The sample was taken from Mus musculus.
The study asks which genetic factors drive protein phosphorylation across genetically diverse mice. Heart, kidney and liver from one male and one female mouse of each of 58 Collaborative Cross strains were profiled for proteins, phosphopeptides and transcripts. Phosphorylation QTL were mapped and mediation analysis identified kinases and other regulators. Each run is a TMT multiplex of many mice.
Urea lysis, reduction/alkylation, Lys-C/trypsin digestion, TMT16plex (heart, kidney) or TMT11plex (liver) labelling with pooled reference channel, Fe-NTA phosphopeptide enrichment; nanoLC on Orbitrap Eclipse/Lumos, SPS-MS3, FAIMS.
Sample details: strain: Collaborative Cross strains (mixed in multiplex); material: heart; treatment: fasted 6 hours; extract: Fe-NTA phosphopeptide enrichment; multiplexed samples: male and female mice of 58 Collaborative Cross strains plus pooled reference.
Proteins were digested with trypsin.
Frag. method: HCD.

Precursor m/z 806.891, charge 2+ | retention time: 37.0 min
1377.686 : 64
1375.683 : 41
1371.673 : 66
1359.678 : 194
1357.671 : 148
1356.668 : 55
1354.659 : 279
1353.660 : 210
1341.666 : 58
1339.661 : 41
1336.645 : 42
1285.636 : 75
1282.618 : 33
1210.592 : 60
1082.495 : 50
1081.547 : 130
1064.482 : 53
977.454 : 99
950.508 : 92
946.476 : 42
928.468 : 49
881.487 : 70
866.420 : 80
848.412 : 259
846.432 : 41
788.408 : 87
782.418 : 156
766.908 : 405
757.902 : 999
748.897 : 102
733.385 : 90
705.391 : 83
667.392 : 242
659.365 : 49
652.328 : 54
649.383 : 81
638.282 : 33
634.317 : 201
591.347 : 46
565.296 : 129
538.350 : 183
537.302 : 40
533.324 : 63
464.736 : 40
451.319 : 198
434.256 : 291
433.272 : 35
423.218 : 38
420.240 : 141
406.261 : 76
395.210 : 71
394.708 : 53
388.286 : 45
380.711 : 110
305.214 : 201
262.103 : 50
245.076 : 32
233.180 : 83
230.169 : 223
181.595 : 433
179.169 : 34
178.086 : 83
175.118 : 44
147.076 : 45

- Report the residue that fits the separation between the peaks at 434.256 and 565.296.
  Observed 131.040, residue mass 131.040, matched to methionine (M).

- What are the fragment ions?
  451.32: y1+, 538.35: y2+, 667.39: y3+, 782.42: y4+, 881.49: y5+, 434.26: b1+, 565.30: b2+, 649.38: y3-H2O+, 950.51: y6-H3PO4+, 1081.55: y7-H3PO4+, 634.32: b3-H3PO4+, 733.39: b4-H3PO4+, 848.41: b5-H3PO4+, 977.45: b6-H3PO4+, 1064.48: b7-H3PO4+, 406.26: a1+, 537.30: a2+, 757.90: p-H3PO4++, 245.08: int DE, 305.21: tag ion

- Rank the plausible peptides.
  - [TMTpro]-EMS[Phospho]VDESK[TMTpro] [secure, 99%]

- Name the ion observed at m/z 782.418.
  Identity of m/z 782.418: y4+ - the last 4 residues (DESK), charge 1+.

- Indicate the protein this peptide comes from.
  Leiomodin-1 (Lmod1, Q8BVA4), residues 83 to 90.

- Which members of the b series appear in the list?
  b1 and b2.